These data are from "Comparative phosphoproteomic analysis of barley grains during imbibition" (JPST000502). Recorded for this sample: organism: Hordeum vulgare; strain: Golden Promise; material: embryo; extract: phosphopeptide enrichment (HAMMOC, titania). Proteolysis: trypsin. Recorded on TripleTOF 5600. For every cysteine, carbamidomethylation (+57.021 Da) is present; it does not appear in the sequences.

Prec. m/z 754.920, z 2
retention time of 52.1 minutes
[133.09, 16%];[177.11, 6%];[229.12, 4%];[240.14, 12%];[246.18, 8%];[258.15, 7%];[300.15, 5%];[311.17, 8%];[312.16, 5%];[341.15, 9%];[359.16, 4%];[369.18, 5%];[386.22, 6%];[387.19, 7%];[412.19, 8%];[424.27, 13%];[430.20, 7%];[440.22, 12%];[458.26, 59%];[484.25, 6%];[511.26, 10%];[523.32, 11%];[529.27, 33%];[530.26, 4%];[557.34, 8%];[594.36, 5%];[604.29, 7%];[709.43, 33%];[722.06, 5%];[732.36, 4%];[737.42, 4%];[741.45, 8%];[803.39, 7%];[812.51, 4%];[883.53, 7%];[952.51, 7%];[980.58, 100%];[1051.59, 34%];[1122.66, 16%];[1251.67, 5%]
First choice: SAVEAAPAAALVPDVK 99%
Modified residues: none | Backbone bonds with an ion: 8 of 15 | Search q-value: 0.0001 | Order taken from the database: S1-V3, A10-L11, P13-D14, V15-K16
Assignments: [(246.18, "y2"), (458.26, "y4"), (557.34, "y5"), (741.45, "y7"), (883.53, "y9"), (980.58, "y10"), (1122.66, "y12"), (1251.67, "y13"), (258.15, "b3"), (387.19, "b4"), (529.27, "b6"), (952.51, "b11"), (1051.59, "b12"), (369.18, "b4-H2O"), (440.22, "b5-H2O"), (511.26, "b6-H2O"), (311.17, "internal AAPA"), (312.16, "internal VPD"), (523.32, "internal PAAALV")]